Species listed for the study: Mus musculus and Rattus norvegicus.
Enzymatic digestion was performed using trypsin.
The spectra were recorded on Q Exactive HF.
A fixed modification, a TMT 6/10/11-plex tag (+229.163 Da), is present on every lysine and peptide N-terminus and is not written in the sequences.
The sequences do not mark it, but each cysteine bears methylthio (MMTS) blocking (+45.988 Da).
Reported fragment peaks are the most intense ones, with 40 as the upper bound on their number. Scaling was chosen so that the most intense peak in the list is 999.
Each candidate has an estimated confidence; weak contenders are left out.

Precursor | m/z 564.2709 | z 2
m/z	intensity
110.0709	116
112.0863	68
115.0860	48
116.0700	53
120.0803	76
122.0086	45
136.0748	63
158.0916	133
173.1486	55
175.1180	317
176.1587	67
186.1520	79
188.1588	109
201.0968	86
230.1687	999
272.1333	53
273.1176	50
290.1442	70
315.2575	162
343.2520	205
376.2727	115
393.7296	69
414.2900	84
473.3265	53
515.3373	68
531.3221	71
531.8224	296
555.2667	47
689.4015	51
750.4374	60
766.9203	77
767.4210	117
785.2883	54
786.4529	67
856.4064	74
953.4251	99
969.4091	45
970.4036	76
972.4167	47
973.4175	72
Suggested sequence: LATCSSDR
How sure: very high
Modified residues: only the fixed ones | Chemical formula: C41[13C]4H79N12[15N]O16S2 | Theoretical neutral mass: 1126.5314 Da | Precursor error: -3.7 ppm | Backbone bonds with an ion: 5 of 7 | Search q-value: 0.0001
Interpreted peaks: 112.0863 [R-NH3 immonium] | 158.0916 [y1-NH3] | 175.1180 [y1] | 230.1687 [intact tag] | 272.1333 [y2-H2O] | 273.1176 [y2-NH3] | 290.1442 [y2] | 315.2575 [a1] | 343.2520 [b1] | 414.2900 [b2] | 515.3373 [b3] | 555.2667 [precursor-H2O^2] | 785.2883 [y7] | 953.4251 [b7]